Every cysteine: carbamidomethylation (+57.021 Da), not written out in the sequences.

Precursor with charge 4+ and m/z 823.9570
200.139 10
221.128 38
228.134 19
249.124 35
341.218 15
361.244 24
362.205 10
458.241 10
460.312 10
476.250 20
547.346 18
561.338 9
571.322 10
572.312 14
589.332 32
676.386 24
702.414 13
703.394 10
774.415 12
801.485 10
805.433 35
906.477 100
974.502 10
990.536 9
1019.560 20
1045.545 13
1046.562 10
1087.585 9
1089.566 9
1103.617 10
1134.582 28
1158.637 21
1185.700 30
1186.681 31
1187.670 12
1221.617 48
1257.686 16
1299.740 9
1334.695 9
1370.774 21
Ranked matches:
1. TFINIIVLDRPGPPTGPVAISDITEESVTLK 99%
Modifications: none
Formula: C149H246N36O47
Precursor error: +0.7 ppm
Matched intensity: 76%
Cleavages seen: 17 of 30
Protein match: Titin (Ttn, A2ASS6)
Protein's organism: Mus musculus
Order not fixed by the main ion series: T1-F2, L8-R10, P11-A19, T29-K31
Ions assigned: 200.139 (internal-IN-CO); 221.128 (a2); 228.134 (internal-IN); 249.124 (b2); 341.218 (internal-INI); 361.244 (y3); 362.205 (b3); 458.241 (b4-H2O); 460.312 (y4); 476.250 (b4); 547.346 (y5); 561.338 (a5); 571.322 (b5-H2O); 572.312 (b5-NH3); 589.332 (b5); 676.386 (y6); 702.414 (b6); 801.485 (b7); 805.433 (y7); 906.477 (y8); 1019.560 (y9); 1045.545 (y21-H2O++); 1134.582 (y10); 1185.700 (b10); 1221.617 (y11); 1334.695 (y12)

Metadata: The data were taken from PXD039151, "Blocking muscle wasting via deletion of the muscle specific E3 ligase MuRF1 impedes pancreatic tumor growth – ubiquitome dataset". This one is from Mus musculus. Recorded for this sample: material: tibialis anterior muscle (pooled); extract: diGly (K-ε-GG) ubiquitin remnant peptide enrichment. The digestion used trypsin. Spectra were recorded on Orbitrap Fusion Lumos using HCD fragmentation.